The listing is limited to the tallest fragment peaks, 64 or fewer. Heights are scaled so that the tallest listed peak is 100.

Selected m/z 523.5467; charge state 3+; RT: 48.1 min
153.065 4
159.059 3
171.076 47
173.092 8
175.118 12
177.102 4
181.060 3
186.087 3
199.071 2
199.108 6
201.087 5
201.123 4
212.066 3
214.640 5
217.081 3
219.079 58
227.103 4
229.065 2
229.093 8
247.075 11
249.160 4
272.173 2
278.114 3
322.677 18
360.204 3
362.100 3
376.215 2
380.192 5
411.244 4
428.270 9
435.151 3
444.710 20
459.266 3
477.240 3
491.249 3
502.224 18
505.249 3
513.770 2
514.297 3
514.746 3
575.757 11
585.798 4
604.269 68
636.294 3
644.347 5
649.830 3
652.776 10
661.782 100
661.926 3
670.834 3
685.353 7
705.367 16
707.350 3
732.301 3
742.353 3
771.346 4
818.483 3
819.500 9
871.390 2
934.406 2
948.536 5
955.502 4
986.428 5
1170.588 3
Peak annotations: 175.118 is y1 +R; 428.270 is y3 +PR; 214.640 is y3++; 644.347 is y5 +SE; 322.677 is y5++; 380.192 is y6++ +D; 444.710 is y7++ +E; 502.224 is y8++ +D; 575.757 is y9++ +F; 604.269 is y10++ +G; 661.782 is y11++ +D; 247.075 is b2 +DM; 362.100 is b3 +D; 411.244 is y3-NH3; 742.353 is y6-NH3; 871.390 is y7-NH3; 986.428 is y8-NH3; 652.776 is y11-H2O++; 229.065 is b2-H2O; 219.079 is a2; 199.071 is int(SE-H2O); 199.108 is int(EP-CO); 217.081 is int(SE); 227.103 is int(EP); 435.151 is int(DGFD)
Candidate: DMDGFDEDSEPRR
How sure: 99%
Modified residues: none
Backbone bonds with an ion: 9 of 12
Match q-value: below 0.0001
Precursor neutral mass: 1567.618 Da
Order not shown by the fragments: D1-M2, S9-E10, P11-R12

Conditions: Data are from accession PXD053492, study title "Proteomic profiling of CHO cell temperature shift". The sample material stems from Cricetulus griseus. Conditions of this sample: strain: CHO-K1 (monoclonal antibody producing); material: cells; medium: SFM-II; treatment: 37 °C (no shift). The protease here was trypsin. Instrument: Orbitrap Eclipse (fragmentation by HCD).